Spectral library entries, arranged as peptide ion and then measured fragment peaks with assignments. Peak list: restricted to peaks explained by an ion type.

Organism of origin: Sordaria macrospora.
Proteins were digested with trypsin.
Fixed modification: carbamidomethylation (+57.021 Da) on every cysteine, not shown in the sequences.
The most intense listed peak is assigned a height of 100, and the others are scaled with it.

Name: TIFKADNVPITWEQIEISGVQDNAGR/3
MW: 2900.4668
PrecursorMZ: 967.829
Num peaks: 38
211.143 4 int. PI
215.139 9 b2
232.140 5 y2
260.139 4 int. TW-CO
276.170 4 int. FK
288.135 9 int. TW
294.181 8 int. PIT-H2O
303.177 3 y3
312.191 6 int. PIT
316.129 4 int. WE
353.182 4 int. EQI-H2O
371.191 4 int. EQI
400.184 6 y8-NH3^2
417.225 17 y4
444.189 6 int. WEQ
498.270 4 int. PITW
532.248 13 y5
545.235 6 int. TWEQ
627.312 9 int. PITWE
643.280 4 y6-NH3
660.305 29 y6
755.373 16 int. PITWEQ
759.373 17 y7
816.395 82 y8
861.476 4 a8
889.479 50 b8
903.426 100 y9
969.509 5 b9-NH3
999.488 5 y10-NH3
1016.511 47 y10
1099.618 14 b10
1127.552 6 y11-H2O
1145.554 75 y11
1200.657 14 b11
1258.636 29 y12
1369.681 7 y13-NH3
1498.721 6 y14-NH3
1515.739 6 y14
How sure: 0.99

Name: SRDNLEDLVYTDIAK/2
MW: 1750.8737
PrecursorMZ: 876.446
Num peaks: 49
129.102 17 y1-H2O
130.086 11 y1-NH3
136.076 19 Imm-Y
147.113 23 y1
200.139 8 y2-H2O
201.124 5 y2-NH3
217.081 2 int. TD
218.150 35 y2
227.113 3 b2-NH3
244.140 2 b2
330.166 2 int. TDI
331.233 21 y3
359.168 4 b3
362.133 5 int. YTD-H2O
380.144 12 int. YTD
415.683 2 b7^2
446.262 11 y4
472.227 8 b8^2
521.762 9 b9^2
547.309 13 y5
586.297 3 b5
603.294 3 b10^2
644.813 2 b11-H2O^2
702.324 3 b12-H2O^2
710.371 17 y6
711.340 5 b12^2
715.339 11 b6
809.438 4 y7
830.360 46 b7
867.438 7 precursor-H2O^2
867.924 3 precursor-NH3^2
922.526 11 y8
926.430 2 b8-NH3
943.449 34 b8
1014.516 10 a9
1037.549 5 y9
1042.520 83 b9
1166.597 2 y10
1177.581 7 a10
1205.581 25 b10
1278.623 4 a11
1306.616 7 b11
1393.711 2 y12
1403.628 2 b12-H2O
1421.651 100 b12
1508.735 2 y13
1534.737 25 b13
1577.777 8 a14
1605.782 26 b14
How sure: 0.99

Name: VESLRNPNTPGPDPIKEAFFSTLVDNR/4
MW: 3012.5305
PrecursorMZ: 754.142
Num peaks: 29
229.118 20 b2
289.161 39 y2
367.161 23 int. PGPD
404.187 10 y3
503.256 30 y4
577.297 7 int. PGPDPI
585.339 5 b5
616.341 20 y5
699.378 14 b6
717.388 20 y6
804.420 36 y7
910.473 17 b8
951.489 24 y8
983.529 15 a9
993.510 7 b9-H2O
994.503 7 b9-NH3
1011.521 42 b9
1052.542 9 y19^2
1098.557 15 y9
1149.569 4 y21-NH3^2
1152.563 8 y10-NH3
1165.587 5 b11
1169.591 13 y10
1298.637 13 y11
1636.879 19 y14
1905.967 12 y17
2003.019 100 y18
2768.383 10 y25-NH3
2785.403 34 y25
How sure: 0.99

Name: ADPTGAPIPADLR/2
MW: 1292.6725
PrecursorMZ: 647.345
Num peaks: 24
159.077 1 a2
171.113 8 int. PT-CO
175.119 2 y1
181.096 2 int. PT-H2O
183.149 2 int. PI-CO
199.108 10 int. PT
211.145 1 int. PI
256.129 7 a3
284.123 2 b3
288.203 24 y2
327.166 13 int. PTGA
442.194 6 b5
495.219 2 b6-H2O
513.231 15 b6
554.310 9 y11^2
571.318 16 y5
684.401 2 y6
764.424 1 y7-NH3
781.458 100 y7
820.416 3 b9
852.493 8 y8
909.516 26 y9
1010.562 10 y10
1107.616 2 y11
How sure: 0.99

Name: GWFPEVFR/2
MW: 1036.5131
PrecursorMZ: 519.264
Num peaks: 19
72.081 2 Imm-V
120.081 33 Imm-F
175.119 7 y1
216.113 31 a2
226.098 1 b2-H2O
244.108 68 b2
305.162 2 y2-NH3
322.188 3 y2
324.178 12 y5^2
326.172 5 int. PEV
397.713 2 y6^2
404.229 2 y3-NH3
421.254 12 y3
473.239 1 int. FPEV
550.299 12 y4
630.322 5 y5-NH3
647.350 100 y5
777.394 2 y6-NH3
794.420 32 y6
How sure: 0.99